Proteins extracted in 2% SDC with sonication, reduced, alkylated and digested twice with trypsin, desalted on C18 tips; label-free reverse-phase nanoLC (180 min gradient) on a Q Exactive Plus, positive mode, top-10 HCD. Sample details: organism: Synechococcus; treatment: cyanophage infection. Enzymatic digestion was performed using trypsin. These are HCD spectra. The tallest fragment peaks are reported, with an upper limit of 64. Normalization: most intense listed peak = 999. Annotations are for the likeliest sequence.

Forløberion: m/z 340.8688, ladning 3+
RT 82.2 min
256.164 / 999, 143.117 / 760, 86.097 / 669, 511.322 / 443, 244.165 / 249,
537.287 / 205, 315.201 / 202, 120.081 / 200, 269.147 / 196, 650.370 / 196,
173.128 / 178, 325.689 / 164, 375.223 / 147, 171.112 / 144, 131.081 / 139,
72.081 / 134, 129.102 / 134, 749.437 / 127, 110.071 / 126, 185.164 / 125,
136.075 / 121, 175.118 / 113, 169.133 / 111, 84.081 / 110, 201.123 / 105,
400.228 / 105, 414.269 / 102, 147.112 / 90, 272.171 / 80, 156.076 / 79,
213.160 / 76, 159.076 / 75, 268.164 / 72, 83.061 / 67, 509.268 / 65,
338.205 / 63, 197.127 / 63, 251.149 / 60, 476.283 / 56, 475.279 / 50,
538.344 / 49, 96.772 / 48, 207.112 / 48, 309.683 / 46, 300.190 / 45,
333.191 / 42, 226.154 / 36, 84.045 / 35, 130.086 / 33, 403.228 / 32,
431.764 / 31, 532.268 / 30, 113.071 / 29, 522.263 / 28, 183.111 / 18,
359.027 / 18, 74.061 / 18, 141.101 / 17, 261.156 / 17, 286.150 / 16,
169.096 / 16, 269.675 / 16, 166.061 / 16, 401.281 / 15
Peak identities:
y1	175.118
y2	272.171
y3	400.228
y4	537.287
y4^2	269.147
y5	650.370
y5^2	325.689
y7^2	431.764
y8^2	475.279
b2	159.076
a2	131.081
a3	244.165
int SIV	300.190
Imm-V	72.081
Imm-Q-NH3	84.045
Imm-L/I	86.097
Imm-H	110.071
Top candidate: ASIVLHQPR - confident
Mods: none
Chemical formula: C45H77N15O12
Error: -3.0 ppm
Cleavages seen: 7 of 8
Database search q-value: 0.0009
Neutral mass: 1019.585 Da
Cleavage: one end was not made by the enzyme
Order not shown by the fragments: I3-V4